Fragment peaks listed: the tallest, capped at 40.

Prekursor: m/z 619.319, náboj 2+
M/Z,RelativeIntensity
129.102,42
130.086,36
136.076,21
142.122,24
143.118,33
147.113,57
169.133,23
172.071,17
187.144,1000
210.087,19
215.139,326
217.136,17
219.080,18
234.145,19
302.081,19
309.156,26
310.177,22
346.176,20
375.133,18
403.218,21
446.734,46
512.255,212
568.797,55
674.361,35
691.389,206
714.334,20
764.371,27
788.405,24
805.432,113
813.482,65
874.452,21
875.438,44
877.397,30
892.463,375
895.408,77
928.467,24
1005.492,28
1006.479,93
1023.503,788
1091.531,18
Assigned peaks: y1-H2O (129.102) | y1-NH3 (130.086) | imm(Y) (136.076) | y1 (147.113) | a2 (187.144) | b2 (215.139) | internal MS (219.080) | y2 (310.177) | b3 (346.176) | y6(2+) (403.218) | y7(2+) (446.734) | y8(2+) (512.255) | y9(2+) (568.797) | y5-NH3 (674.361) | y5 (691.389) | y6-NH3 (788.405) | y6 (805.432) | y7-H2O (874.452) | y7-NH3 (875.438) | y7 (892.463) | b8 (928.467) | y8-H2O (1005.492) | y8-NH3 (1006.479) | y8 (1023.503) | b9 (1091.531)
Ranking:
1. TIMSNPRQYK, very high
Modifications: none
Formula: C53H88N16O16S
Explained intensity: 89%
Source protein: Small ribosomal subunit protein uS13 (LOC113493481, A0A2H4WW82)
Location: 69-78
Taxon: Trichoplusia ni
Neutral mass: 1236.623 Da
Peptide ends: one end was not made by the enzyme
Stretches of unproven order: P6-Q8

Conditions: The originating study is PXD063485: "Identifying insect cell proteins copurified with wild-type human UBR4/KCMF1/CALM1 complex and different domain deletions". The sample comes from Trichoplusia ni. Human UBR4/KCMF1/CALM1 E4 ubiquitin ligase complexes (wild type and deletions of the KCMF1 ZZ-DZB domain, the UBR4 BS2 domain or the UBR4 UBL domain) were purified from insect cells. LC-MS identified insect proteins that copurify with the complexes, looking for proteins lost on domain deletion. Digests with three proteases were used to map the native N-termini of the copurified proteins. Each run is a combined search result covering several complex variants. Complexes overexpressed in High Five cells, purified by HisTrap and size-exclusion chromatography; in-solution urea denaturation, DTT/IAA, digestion with trypsin, LysC or AspN (semi-specific N-terminal search); Orbitrap Exploris 480. Cleaved with trypsin. Peptides were fragmented with HCD and the spectra were recorded on Orbitrap Exploris 480.